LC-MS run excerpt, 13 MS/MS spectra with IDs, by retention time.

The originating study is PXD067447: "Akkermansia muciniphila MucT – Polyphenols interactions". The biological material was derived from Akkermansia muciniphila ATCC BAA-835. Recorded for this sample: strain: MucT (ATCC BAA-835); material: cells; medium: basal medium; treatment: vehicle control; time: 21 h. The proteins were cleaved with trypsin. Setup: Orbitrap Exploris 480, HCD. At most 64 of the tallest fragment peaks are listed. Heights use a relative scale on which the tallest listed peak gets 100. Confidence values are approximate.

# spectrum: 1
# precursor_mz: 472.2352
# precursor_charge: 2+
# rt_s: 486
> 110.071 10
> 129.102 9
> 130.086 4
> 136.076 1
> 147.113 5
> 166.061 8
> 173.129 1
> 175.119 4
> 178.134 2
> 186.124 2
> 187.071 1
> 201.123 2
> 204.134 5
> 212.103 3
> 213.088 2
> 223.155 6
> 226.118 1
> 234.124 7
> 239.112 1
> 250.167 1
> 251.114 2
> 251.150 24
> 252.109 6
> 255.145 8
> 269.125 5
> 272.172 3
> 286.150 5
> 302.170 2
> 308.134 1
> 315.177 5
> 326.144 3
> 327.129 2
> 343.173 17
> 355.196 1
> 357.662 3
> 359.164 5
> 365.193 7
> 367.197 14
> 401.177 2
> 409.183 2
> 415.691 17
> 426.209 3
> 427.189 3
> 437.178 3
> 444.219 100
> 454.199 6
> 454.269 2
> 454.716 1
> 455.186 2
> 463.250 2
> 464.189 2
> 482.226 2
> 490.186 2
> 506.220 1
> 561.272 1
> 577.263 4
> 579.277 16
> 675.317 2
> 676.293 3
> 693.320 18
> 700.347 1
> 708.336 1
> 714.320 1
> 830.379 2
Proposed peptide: LHNPDYGK
Confidence in the match: 0.99
Explained peaks: H immonium 110.071, y1-H2O 129.102, y1-NH3 130.086, Y immonium 136.076, y1 147.113, y2-H2O 186.124, y2 204.134, a2 223.155, b2 251.150, int. NPD 327.129, b3 365.193, y3 367.197, y7 2+ 415.691, int. HNPD 464.189, y4 482.226, y5-H2O 561.272, y5 579.277, y6-NH3 676.293, y6 693.320, y7 830.379

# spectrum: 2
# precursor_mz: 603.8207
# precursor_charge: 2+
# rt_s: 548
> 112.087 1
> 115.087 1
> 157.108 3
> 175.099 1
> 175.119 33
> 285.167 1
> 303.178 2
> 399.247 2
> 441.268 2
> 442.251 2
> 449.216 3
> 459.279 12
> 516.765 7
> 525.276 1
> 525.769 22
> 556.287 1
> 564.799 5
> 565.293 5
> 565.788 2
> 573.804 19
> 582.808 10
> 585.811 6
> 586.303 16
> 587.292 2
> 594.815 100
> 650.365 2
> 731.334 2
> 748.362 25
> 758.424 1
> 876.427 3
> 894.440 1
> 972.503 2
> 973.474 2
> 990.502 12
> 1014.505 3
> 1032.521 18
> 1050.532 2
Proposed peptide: RYELADQRR
Confidence in the match: 0.99
Explained peaks: R-NH3 immonium 112.087, y1-H2O 157.108, y1 175.119, int. QR 285.167, y3-H2O 441.268, y3-NH3 442.251, b3 449.216, y3 459.279, b8 2+ 516.765, y8 2+ 525.769, precursor-H2O 2+ 594.815, b6-NH3 731.334, b6 748.362, y6 758.424, b7 876.427, b8-H2O 1014.505, b8 1032.521, y8 1050.532

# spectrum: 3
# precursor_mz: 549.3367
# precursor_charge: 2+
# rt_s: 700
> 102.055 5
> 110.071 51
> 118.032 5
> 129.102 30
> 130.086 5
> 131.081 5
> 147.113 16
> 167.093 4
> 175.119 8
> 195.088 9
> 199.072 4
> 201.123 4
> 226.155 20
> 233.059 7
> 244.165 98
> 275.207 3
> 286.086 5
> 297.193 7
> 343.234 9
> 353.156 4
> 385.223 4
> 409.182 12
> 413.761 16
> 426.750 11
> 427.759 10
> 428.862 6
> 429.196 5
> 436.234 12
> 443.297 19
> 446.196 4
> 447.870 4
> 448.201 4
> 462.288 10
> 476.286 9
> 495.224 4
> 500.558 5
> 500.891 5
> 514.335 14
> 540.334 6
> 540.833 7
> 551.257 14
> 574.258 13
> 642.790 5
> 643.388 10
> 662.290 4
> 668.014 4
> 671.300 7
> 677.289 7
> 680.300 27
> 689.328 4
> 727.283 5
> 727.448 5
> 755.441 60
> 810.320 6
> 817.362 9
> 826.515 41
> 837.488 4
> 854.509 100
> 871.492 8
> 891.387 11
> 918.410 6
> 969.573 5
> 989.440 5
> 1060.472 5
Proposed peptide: LRDKLEVPK
Confidence in the match: 0.99
Explained peaks: E immonium 102.055, y1-H2O 129.102, y1-NH3 130.086, y1 147.113, y2-H2O 226.155, y2 244.165, y3 343.234, b3 385.223, b7 2+ 427.759, b8 2+ 476.286, precursor-H2O 2+ 540.334, precursor-H2O 2+ M+1 540.833, a6 727.448, b6 755.441, a7 826.515, b7-NH3 837.488, b7 854.509

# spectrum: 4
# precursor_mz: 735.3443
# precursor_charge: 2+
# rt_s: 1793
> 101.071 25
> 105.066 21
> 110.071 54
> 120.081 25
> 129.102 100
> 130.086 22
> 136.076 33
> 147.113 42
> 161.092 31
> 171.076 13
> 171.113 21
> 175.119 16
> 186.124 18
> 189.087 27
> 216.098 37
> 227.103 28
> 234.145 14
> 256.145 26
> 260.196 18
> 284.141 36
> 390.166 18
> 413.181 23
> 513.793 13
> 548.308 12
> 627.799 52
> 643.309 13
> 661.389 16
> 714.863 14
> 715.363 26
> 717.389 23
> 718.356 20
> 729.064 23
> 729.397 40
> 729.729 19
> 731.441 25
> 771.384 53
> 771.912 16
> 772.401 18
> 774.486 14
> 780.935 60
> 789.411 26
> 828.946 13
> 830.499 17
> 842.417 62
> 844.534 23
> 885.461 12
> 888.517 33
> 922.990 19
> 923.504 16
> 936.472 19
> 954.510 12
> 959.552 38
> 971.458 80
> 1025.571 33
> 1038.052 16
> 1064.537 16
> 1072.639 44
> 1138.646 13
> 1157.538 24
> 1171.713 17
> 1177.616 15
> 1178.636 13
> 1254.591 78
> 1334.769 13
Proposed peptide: SQPWEAGAYGFTR
Confidence in the match: 0.99
Explained peaks: Q immonium 101.071, F immonium 120.081, Y immonium 136.076, y1 175.119, b2 216.098, int. PWE 413.181, y11 2+ 627.799, y7 771.384, y8 842.417, y9 971.458, y10 1157.538, y11 1254.591
Another precursor seems to contribute: KGATSTATAFQLHNILNSSLK, charge 3, m/z 734.74; its peaks: y1 147.113, b2 186.124, y2 260.196, y5 548.308, y6 661.389, b9 789.411, y8 888.517, y9 1025.571, b11 1064.537, b12 1177.616

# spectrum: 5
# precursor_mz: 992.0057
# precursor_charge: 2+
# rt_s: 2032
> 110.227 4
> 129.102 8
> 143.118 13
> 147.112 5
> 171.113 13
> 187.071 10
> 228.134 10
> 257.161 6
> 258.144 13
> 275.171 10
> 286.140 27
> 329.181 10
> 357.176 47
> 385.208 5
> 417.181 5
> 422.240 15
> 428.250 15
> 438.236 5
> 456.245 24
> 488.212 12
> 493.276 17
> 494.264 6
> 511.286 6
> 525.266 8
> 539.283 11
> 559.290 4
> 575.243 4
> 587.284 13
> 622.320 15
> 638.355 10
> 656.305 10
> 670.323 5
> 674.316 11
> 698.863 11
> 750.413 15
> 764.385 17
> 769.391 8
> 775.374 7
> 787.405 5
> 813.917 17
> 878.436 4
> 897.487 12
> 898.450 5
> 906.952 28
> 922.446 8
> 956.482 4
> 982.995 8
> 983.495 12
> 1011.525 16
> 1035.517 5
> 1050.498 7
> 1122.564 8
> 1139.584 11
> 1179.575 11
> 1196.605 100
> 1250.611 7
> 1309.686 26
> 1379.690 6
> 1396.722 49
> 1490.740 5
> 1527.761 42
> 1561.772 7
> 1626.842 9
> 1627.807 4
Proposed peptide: AVGEVMSIGQNFKEAFQK
Confidence in the match: 0.99
Explained peaks: y1-H2O 129.102, a2 143.118, y1 147.112, b2 171.113, int. GE 187.071, b3 228.134, y2-H2O 257.161, y2-NH3 258.144, y2 275.171, int. VGE 286.140, a4 329.181, b4 357.176, int. VGEV 385.208, int. GEVM 417.181, y3 422.240, a5 428.250, b5-H2O 438.236, b5 456.245, y4 493.276, a6 559.290, b6 587.284, y5 622.320, b7-H2O 656.305, b7 674.316, y12 2+ 698.863, y6 750.413, y13 2+ 764.385, b8-H2O 769.391, b8 787.405, y14 2+ 813.917, y15 2+ 878.436, y7 897.487, y16 2+ 906.952, y17 2+ 956.482, precursor-H2O 2+ 982.995, precursor-NH3 2+ 983.495, y8 1011.525, y9-NH3 1122.564, y9 1139.584, y10-NH3 1179.575, y10 1196.605, y11 1309.686, y12-NH3 1379.690, y12 1396.722, b14 1490.740, y13 1527.761, b15 1561.772, y14 1626.842

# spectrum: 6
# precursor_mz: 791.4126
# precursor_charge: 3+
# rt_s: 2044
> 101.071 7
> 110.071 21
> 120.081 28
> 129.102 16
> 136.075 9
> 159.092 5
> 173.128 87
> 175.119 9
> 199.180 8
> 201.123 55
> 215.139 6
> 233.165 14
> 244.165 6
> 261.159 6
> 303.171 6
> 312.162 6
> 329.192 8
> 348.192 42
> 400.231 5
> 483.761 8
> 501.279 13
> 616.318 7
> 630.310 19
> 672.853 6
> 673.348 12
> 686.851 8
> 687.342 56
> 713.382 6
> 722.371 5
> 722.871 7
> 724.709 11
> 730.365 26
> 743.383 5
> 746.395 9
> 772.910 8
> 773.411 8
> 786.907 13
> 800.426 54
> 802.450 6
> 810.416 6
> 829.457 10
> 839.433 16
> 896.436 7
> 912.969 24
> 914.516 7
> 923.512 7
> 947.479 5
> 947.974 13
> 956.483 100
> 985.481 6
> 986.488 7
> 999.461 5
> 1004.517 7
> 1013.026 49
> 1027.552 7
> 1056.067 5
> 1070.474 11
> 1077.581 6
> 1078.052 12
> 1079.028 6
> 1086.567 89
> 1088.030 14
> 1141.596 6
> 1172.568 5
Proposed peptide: TVFISFWRGHNNILGETAPGR
Confidence in the match: 0.99
Explained peaks: H immonium 110.071, F immonium 120.081, W immonium 159.092, a2 173.128, y1 175.119, b2 201.123, int. FI-CO 233.165, int. FI 261.159, y3 329.192, b3 348.192, y4 400.231, y5 501.279, b10 2+ 616.318, b11 2+ 673.348, y7 687.342, y19 3+ 724.709, b12 2+ 730.365, y14 2+ 746.395, b13 2+ 786.907, y8 800.426, y15 2+ 839.433, y16 2+ 912.969, y17-H2O 2+ 947.479, y17-NH3 2+ 947.974, y17 2+ 956.483, y18-NH3 2+ 1004.517, y18 2+ 1013.026, y10 1027.552, y19-NH3 2+ 1078.052, y19 2+ 1086.567, y11 1141.596

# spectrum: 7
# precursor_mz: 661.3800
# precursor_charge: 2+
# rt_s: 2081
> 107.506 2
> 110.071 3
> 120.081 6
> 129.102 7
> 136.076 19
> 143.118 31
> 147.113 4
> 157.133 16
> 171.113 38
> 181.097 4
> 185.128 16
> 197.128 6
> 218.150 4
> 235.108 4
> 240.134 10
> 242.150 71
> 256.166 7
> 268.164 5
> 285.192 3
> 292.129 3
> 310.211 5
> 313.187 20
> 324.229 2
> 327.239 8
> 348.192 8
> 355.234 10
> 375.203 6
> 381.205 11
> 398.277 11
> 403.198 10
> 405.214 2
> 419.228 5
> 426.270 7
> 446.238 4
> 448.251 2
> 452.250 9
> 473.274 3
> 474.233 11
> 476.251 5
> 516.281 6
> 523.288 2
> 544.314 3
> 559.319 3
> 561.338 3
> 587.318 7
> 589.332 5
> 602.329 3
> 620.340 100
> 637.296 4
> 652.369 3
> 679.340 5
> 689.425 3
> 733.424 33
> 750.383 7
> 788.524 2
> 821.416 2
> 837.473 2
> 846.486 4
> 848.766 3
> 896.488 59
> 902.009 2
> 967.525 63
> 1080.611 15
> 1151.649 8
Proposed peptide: GIALAYLPAAYAK
Confidence in the match: 0.99
Explained peaks: y1-H2O 129.102, Y immonium 136.076, a2 143.118, y1 147.113, int. IA-CO 157.133, b2 171.113, int. IA 185.128, y2 218.150, int. AY 235.108, int. PAA 240.134, b3 242.150, int. ALA 256.166, a4 327.239, int. LAY 348.192, b4 355.234, a5 398.277, int. PAAY 403.198, int. ALAY 419.228, b5 426.270, y4 452.250, int. PAAYA 474.233, y5 523.288, a6 561.338, b6 589.332, y6 620.340, precursor-H2O 2+ 652.369, y7 733.424, y8 896.488, y9 967.525, y10 1080.611, y11 1151.649

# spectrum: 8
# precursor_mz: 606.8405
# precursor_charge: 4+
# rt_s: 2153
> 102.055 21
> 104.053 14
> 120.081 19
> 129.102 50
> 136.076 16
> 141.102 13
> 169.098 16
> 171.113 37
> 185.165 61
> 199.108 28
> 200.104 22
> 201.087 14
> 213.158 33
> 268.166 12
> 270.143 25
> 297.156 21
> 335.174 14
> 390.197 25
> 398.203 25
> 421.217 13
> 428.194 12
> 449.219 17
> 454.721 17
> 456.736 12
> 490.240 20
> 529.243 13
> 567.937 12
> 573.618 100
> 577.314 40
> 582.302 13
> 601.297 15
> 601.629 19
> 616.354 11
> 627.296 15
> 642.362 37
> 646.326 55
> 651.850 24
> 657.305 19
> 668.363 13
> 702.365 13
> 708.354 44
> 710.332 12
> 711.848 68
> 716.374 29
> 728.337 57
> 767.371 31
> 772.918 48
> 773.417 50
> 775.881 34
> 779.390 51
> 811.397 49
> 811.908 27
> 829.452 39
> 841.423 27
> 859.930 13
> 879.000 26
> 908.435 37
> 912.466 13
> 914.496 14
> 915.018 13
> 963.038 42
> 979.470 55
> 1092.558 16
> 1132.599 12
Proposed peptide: LVEGTPAVILEAVSKDEANAAKAK
Confidence in the match: 0.90
Explained peaks: E immonium 102.055, y1-H2O 129.102, a2 185.165, b2 213.158, int. PAV 268.166, y19 3+ 642.362, y13 2+ 651.850, b7 668.363, y14 2+ 716.374, y15 2+ 772.918, y15 2+ M+1 773.417, y16 2+ 829.452, y17 2+ 879.000, y18 2+ 914.496, y19 2+ 963.038, y11 1132.599
Another precursor seems to contribute: TPAQMGAALAEAMKNKGM, charge 3, m/z 607.30; its peaks: b2 199.108, b3 270.143, y3 335.174, b4 398.203, y4 449.219, b5 529.243, y5 577.314, b7 657.305, y6 708.354, b8 728.337, y7 779.390, b9 841.423, y8 908.435, b10 912.466, y9 979.470, y10 1092.558

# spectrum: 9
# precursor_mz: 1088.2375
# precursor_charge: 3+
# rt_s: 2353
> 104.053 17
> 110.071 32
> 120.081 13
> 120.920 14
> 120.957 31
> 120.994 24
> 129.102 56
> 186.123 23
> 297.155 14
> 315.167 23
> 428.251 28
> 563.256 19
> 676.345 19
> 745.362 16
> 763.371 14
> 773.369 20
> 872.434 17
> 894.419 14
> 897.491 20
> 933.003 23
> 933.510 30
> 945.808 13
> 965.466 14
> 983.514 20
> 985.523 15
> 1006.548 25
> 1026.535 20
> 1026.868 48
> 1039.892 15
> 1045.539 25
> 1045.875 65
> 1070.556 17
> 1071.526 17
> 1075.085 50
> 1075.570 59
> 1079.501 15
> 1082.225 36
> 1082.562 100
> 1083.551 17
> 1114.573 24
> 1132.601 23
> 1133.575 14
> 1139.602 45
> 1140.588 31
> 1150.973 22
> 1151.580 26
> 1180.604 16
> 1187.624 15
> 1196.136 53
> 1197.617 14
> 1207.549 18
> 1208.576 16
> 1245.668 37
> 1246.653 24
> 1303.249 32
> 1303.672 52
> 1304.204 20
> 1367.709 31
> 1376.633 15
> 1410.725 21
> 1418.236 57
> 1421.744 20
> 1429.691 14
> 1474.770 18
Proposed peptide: GKEITEDVLEHFAPVIFREAENRVHAQK
Confidence in the match: 0.90
Explained peaks: H immonium 110.071, F immonium 120.081, y1-H2O 129.102, b2 186.123, b3-H2O 297.155, b3 315.167, b4 428.251, b7 773.369, b8 872.434, y15 2+ 897.491, y16 2+ 933.003, y16 2+ M+1 933.510, y25 3+ 983.514, b9 985.523, y17 2+ 1006.548, y26 3+ 1026.535, y26 3+ M+1 1026.868, y18 2+ 1075.085, precursor-H2O 3+ 1082.225, precursor-NH3 3+ 1082.562, b10 1114.573, b20-H2O 2+ 1132.601, y19 2+ 1139.602, y20-NH3 2+ 1187.624, y20 2+ 1196.136, b21-NH3 2+ 1197.617, y21 2+ 1245.668, y23 2+ 1367.709, y24 2+ 1418.236, y25 2+ 1474.770

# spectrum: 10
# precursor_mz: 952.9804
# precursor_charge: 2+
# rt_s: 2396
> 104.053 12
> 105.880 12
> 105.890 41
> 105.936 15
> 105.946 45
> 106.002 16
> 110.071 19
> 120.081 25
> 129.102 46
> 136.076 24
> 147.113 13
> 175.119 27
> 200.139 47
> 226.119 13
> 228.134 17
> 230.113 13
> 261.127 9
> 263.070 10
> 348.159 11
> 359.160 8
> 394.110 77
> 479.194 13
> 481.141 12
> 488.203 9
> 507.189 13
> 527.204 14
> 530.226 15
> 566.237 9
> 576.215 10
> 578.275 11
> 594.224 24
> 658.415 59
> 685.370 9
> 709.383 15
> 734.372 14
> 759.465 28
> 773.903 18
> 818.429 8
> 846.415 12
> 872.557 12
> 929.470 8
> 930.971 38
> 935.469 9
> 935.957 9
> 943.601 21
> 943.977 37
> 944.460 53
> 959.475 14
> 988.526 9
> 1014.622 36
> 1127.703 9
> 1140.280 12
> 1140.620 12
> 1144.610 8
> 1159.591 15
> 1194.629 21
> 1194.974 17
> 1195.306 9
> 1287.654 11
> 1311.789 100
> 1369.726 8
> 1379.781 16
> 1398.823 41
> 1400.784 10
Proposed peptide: TQEELQSLLERAMNSR
Confidence in the match: 0.90
Explained peaks: M immonium 104.053, y1 175.119, b2 230.113, b3 359.160, b4 488.203, y5 578.275, y12 2+ 709.383, y6 734.372, y13 2+ 773.903, b8 929.470, precursor-H2O 2+ 943.977, precursor-NH3 2+ 944.460, y8-NH3 959.475, y10-NH3 1159.591, y11-NH3 1287.654

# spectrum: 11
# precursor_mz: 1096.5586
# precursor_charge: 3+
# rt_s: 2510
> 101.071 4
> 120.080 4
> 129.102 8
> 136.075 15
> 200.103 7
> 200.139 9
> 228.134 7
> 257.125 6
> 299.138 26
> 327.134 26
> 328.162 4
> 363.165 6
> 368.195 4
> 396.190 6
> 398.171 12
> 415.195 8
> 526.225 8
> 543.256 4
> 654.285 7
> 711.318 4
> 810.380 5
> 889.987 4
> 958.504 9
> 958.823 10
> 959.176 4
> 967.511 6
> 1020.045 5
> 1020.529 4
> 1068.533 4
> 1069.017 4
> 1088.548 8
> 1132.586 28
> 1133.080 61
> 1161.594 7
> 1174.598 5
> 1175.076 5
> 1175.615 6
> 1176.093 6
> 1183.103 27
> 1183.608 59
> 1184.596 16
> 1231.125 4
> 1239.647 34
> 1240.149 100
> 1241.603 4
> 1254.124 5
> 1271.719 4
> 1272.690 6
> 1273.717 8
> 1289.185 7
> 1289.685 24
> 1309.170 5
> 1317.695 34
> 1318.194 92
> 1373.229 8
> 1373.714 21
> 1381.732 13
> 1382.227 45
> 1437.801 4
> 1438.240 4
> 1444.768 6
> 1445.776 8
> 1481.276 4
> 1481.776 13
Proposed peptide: YYAQQGVITPEMEFVAIRENLGREQAFK
Confidence in the match: 0.90
Explained peaks: Q immonium 101.071, F immonium 120.080, y1-H2O 129.102, Y immonium 136.075, a2 299.138, b2 327.134, int. AQQ 328.162, int. YAQ 363.165, b3 398.171, b4 526.225, b5 654.285, b6 711.318, b7 810.380, y19 2+ 1132.586, y19 2+ M+1 1133.080, y10-NH3 1174.598, y20 2+ 1183.103, y20 2+ M+1 1183.608, y21-NH3 2+ 1231.125, y21 2+ 1239.647, y22 2+ 1289.185, y23-NH3 2+ 1309.170, y23 2+ 1317.695, y23 2+ M+1 1318.194, y24-NH3 2+ 1373.229, y24 2+ 1381.732, y25 2+ 1445.776, y26 2+ 1481.276, y26 2+ M+1 1481.776

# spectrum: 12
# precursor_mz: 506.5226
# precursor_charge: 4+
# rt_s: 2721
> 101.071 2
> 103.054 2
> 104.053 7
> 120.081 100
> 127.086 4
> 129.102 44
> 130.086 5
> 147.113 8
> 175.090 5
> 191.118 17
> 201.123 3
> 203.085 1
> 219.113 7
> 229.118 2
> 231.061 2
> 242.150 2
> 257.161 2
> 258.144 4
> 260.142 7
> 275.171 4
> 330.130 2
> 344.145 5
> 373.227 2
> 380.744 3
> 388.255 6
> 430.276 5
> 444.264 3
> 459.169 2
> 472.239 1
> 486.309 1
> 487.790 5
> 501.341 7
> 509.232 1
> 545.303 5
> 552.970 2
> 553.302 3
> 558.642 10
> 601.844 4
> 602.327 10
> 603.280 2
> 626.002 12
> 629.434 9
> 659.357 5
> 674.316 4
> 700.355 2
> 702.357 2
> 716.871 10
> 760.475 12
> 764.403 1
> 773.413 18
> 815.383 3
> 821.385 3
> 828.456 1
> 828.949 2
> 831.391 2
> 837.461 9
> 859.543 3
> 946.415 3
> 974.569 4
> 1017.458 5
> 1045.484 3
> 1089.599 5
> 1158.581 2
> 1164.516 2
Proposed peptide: FAMKLDDLDDVMKILQK
Confidence in the match: 0.99
Explained peaks: Q immonium 101.071, M immonium 104.053, F immonium 120.081, y1-H2O 129.102, y1-NH3 130.086, y1 147.113, int. AM-CO 175.090, a2 191.118, int. LD-CO 201.123, int. AM 203.085, b2 219.113, int. LD 229.118, int. DD 231.061, int. LQ 242.150, y2-H2O 257.161, y2-NH3 258.144, int. MK 260.142, y2 275.171, int. DDV 330.130, int. LDD 344.145, int. MKL 373.227, y6 2+ 380.744, y3 388.255, y7 2+ 430.276, int. AMKL 444.264, int. DDLD 459.169, int. KLDD 472.239, int. MKIL 486.309, y8 2+ 487.790, y4 501.341, y9 2+ 545.303, y14 3+ 558.642, y10 2+ 601.844, y15 3+ 602.327, y16 3+ 626.002, y5 629.434, y11 2+ 659.357, y12 2+ 716.871, y6 760.475, y13-H2O 2+ 764.403, y13 2+ 773.413, b7 821.385, y14-H2O 2+ 828.456, y14-NH3 2+ 828.949, y14 2+ 837.461, y7 859.543, y8 974.569, y9 1089.599, b10 1164.516

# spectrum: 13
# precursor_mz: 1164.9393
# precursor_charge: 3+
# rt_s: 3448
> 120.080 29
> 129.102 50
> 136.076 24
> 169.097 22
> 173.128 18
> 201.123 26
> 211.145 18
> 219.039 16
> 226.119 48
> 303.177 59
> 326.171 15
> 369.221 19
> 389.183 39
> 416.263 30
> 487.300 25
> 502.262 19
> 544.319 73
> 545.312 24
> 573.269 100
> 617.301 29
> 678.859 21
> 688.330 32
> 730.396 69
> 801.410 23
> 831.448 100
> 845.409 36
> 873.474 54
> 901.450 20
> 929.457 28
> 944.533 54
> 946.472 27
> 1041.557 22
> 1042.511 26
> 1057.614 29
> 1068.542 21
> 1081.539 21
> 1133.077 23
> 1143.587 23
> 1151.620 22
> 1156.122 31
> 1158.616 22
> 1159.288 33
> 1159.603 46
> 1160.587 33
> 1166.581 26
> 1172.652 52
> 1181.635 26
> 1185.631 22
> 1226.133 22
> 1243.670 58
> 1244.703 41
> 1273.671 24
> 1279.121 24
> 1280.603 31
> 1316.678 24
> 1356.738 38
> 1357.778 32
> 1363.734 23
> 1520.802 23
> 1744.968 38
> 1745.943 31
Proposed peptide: LGDM[Oxidation]GVPAATEFLDTITPQYIADLITWGAIGAR
Confidence in the match: 0.85
Explained peaks: F immonium 120.080, Y immonium 136.076, y3 303.177, int. PQY 389.183, y4 416.263, y5 487.300, y6 544.319, int. PQYIAD 688.330, y7 730.396, y8 831.448, a10 901.450, b10 929.457, y9 944.533, y10 1057.614, y11 1172.652, y12 1243.670, y23-H2O 2+ 1273.671, y13 1356.738, y16 1744.968